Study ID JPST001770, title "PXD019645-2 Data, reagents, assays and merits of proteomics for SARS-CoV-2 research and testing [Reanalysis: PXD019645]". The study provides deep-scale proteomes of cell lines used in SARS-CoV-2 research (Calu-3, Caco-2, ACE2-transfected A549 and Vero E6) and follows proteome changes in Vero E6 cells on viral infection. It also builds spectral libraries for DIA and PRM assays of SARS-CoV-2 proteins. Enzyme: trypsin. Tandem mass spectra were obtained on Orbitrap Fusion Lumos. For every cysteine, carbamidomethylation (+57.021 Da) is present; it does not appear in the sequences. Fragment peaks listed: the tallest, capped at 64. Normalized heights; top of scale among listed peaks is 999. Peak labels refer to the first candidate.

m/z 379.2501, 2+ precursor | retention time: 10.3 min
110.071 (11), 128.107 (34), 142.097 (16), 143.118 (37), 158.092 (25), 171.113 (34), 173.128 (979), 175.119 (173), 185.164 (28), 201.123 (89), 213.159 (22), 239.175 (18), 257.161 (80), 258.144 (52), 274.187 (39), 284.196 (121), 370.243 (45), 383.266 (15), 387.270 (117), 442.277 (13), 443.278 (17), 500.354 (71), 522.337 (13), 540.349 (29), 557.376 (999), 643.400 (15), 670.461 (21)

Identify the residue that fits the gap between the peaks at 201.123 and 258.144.
Spacing 57.021 -> glycine (G), residue mass 57.021.

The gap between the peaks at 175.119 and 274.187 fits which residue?
Taking the difference yields 99.068, in agreement with valine (V), residue mass 99.068.

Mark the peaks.
175.119 → y1 +R
274.187 → y2 +V
387.270 → y3 +L
500.354 → y4 +L
557.376 → y5 +G
670.461 → y6 +L
201.123 → b2 +SL
258.144 → b3 +G
158.092 → y1-NH3
257.161 → y2-NH3
540.349 → y5-NH3
173.128 → a2
370.243 → precursor-H2O^2
143.118 → internal LG-CO
171.113 → internal LG
185.164 → internal LV-CO
213.159 → internal LV
284.196 → internal LGL
383.266 → internal GLLV

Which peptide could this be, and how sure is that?
SLGLLVR
ID confidence: fairly confident, 85%
Alternatives: SLGILVR (doubtful, 10%)

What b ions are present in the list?
b2 and b3.

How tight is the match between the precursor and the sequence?
Calculated m/z: 379.2502; error: -0.2 ppm.